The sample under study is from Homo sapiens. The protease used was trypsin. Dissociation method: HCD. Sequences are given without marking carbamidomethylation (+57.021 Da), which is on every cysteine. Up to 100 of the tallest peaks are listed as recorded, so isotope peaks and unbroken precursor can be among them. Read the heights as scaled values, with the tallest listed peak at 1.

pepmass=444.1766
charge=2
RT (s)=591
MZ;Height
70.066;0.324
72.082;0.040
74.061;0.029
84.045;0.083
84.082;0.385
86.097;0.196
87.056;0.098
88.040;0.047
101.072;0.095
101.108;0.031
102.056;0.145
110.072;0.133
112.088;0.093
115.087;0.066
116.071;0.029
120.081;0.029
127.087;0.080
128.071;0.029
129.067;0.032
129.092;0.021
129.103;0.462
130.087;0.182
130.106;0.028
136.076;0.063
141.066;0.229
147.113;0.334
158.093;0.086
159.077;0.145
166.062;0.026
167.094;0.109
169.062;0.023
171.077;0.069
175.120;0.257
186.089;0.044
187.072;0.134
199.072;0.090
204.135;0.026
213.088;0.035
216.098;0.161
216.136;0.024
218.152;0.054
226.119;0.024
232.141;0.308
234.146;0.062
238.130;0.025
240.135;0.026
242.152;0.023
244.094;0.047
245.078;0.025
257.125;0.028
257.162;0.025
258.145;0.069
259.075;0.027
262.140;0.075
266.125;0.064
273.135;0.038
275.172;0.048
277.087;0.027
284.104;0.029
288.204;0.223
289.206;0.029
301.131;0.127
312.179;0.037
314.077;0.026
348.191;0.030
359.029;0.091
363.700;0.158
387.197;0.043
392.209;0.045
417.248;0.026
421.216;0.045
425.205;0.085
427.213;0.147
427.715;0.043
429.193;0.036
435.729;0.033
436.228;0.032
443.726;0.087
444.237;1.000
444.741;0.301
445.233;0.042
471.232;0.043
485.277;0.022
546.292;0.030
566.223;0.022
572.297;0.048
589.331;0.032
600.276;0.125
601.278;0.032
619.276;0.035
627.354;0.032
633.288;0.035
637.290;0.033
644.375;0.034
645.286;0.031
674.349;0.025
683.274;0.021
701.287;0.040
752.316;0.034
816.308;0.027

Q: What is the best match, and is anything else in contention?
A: ADEM(+15.99)YDK
How sure: secure
Alternative assignments: none

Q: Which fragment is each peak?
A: 147.113 y1+, 262.140 y2+, 425.205 y3+, 701.287 y5+, 816.308 y6+, 187.072 b2+, 129.103 y1-H2O+, 130.087 y1-NH3+, 683.274 y5-H2O+, 752.316 y6-CH4SO+, 169.062 b2-H2O+, 159.077 a2+, 84.045 immonium E-H2O, 84.082 immonium K-NH3, 88.040 immonium D, 101.108 immonium K, 102.056 immonium E, 136.076 immonium Y, 130.106 y1-H2O+ iso1

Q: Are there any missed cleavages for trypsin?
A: Zero.

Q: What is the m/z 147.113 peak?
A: The annotation at m/z 147.113 is y1+, which stands for the last residue (K), charge 1+.

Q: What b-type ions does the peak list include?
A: b2.

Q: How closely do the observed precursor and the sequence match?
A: Compared with the calculated m/z (444.1762), the error amounts to +0.9 ppm.